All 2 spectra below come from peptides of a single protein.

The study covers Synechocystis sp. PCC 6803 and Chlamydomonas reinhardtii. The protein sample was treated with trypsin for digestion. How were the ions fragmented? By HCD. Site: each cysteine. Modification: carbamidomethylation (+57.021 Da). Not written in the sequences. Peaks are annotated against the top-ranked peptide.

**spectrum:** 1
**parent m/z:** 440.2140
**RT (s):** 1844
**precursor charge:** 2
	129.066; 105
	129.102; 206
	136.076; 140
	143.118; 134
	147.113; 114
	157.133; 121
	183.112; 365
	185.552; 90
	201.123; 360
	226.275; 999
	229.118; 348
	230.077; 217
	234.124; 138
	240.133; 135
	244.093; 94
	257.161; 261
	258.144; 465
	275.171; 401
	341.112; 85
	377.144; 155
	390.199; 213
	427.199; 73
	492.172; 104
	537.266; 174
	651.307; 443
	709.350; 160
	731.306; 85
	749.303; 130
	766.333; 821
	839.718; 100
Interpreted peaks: 147.11 -> y1 +K; 275.17 -> y2 +Q; 390.20 -> y3 +D; 537.27 -> y4 +F; 651.31 -> y5 +N; 766.33 -> y6 +D; 229.12 -> b2 +LD; 129.10 -> y1-H2O; 257.16 -> y2-H2O; 258.14 -> y2-NH3; 749.30 -> y6-NH3; 201.12 -> a2; 230.08 -> internal DN; 244.09 -> internal DQ; 377.14 -> internal DNF; 492.17 -> internal DNFD
Peptide candidates: {"LDNFDQK": "99%"}

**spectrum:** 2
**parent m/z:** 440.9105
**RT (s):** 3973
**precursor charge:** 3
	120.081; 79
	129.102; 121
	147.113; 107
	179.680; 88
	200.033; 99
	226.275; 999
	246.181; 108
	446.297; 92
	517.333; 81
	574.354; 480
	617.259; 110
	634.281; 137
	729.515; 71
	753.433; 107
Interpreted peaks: 147.11 -> y1 +K; 246.18 -> y2 +V; 446.30 -> y4 +SL; 517.33 -> y5 +A; 574.35 -> y6 +G; 634.28 -> b5; 129.10 -> y1-H2O; 617.26 -> b5-NH3; 120.08 -> immonium F
Peptide candidates: {"DKFENIGASLVK": "99%"}

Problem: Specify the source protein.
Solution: Mitochondrial chaperonin 60 (cpn60C, I2FKQ9, Chlamydomonas reinhardtii).

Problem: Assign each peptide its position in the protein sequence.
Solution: DKFENIGASLVK (91-102), LDNFDQK (460-466).

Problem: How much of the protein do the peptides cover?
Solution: They cover 3% of the protein, 19 of its 571 residues.